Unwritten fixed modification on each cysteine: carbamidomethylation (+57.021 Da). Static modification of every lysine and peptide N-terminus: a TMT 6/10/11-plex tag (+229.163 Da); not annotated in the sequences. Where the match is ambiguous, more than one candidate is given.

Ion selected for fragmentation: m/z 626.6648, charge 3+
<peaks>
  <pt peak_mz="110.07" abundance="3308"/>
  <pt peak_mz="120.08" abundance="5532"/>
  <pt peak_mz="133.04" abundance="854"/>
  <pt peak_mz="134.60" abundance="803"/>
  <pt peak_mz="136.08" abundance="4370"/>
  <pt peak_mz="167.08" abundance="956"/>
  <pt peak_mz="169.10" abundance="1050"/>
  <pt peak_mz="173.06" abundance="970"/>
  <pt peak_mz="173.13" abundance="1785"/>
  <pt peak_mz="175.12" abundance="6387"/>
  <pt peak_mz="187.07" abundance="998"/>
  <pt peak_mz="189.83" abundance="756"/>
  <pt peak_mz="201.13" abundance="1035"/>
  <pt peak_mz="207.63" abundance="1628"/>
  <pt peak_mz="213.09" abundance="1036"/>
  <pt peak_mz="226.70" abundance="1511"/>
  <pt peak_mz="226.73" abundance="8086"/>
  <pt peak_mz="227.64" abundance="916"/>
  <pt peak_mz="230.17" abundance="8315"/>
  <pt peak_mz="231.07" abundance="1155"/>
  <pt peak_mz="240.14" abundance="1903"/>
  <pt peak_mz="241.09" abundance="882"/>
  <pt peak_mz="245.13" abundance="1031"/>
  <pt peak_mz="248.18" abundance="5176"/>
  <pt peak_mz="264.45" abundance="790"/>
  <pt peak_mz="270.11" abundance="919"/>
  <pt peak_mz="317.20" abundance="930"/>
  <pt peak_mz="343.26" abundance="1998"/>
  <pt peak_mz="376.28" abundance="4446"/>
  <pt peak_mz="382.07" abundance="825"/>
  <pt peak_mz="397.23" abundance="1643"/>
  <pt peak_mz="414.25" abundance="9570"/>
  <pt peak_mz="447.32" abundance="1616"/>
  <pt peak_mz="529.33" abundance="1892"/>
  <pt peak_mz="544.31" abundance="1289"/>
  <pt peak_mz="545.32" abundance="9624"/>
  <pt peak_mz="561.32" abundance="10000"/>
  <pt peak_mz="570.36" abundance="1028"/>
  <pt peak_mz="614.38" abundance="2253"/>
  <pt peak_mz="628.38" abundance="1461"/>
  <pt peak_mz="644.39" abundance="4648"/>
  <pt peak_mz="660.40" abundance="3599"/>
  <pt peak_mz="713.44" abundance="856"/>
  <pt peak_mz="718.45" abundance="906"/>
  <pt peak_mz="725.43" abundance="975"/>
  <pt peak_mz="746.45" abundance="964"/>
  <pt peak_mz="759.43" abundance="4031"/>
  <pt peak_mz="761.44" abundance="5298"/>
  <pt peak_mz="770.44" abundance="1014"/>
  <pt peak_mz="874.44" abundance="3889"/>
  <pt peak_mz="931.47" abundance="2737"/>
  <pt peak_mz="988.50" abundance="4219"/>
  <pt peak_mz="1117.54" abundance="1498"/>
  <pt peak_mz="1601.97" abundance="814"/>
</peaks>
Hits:
* LSDVDDGGETVFPAAR (99%)
Mods: only the fixed ones; Formula: C78[13C]4H129N20[15N]O29; Precursor mass error: +18.9 ppm; Share of listed intensity explained: 66%; Bonds covered: 13 of 15; Source protein: Prolyl 4-hydroxylase 5 (P4H5, Q24JN5); Position in protein: 205-220; Organism: Arabidopsis thaliana; Neutral mass: 1876.973 Da; Cleavage: one end was not made by the enzyme; Stretches of unproven order: S2-D3
Fragment matches: y1 175.12, y3 317.20, y4 414.25, y4^2 207.63, y5 561.32, y6 660.40, y7 761.44, b1 343.26, b3 545.32, b4 644.39, b5 759.43, b6 874.44, b7 931.47, b8 988.50, b9 1117.54, y4-NH3 397.23, y5-NH3 544.31, int PA 169.10, int DG 173.06, int TV-CO 173.13, int GE 187.07, int TV 201.13, int DD 231.07, int PAA 240.14, int FP 245.13, immonium F 120.08, tag ion 230.17

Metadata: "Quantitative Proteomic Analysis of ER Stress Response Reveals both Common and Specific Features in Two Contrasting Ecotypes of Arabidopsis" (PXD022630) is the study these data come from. The sample originates from Arabidopsis thaliana. The sample: material: whole seedlings. The peptides come from proteins digested with trypsin. Instrument used: Q Exactive. Fragmentation used: HCD.